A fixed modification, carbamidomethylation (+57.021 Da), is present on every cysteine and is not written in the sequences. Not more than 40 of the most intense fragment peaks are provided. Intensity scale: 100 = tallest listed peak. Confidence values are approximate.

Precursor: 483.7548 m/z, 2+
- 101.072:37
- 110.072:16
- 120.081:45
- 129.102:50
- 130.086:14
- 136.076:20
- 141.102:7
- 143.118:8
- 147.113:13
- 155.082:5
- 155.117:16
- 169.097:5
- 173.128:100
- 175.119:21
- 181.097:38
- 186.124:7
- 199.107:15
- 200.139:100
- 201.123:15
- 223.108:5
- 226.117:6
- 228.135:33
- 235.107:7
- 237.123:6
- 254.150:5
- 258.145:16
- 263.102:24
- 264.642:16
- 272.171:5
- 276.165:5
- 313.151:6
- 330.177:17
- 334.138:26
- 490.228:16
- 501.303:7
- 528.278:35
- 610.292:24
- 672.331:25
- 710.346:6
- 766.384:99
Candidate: SIGVSNFSR [fairly confident]
Modifications: none
Precursor mass error: +2.1 ppm
Matched intensity: 35%
Bond coverage: 4 of 8
Protein: NADP-dependent oxidoreductase domain-containing protein (BJF96_g7378, A0A2J8D0Q7)
Measured neutral mass: 965.495 Da
Marked peaks: imm F (120.081); a2 (173.128); y1 (175.119); b2 (201.123); b3 (258.145); y5 (610.292); y7 (766.384)

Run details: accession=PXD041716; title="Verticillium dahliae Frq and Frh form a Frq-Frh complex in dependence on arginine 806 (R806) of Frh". The sample was sourced from Verticillium dahliae JR2. Experimental condition: strain: JR2; material: mycelium; medium: simulated xylem medium; time: 2 days; extract: GFP pull-down eluate. Proteins were subjected to digestion with trypsin. Instrument = Q Exactive HF. The peak lists were processed by MaxQuant, which moves fragments of known charge to their 1+ m/z.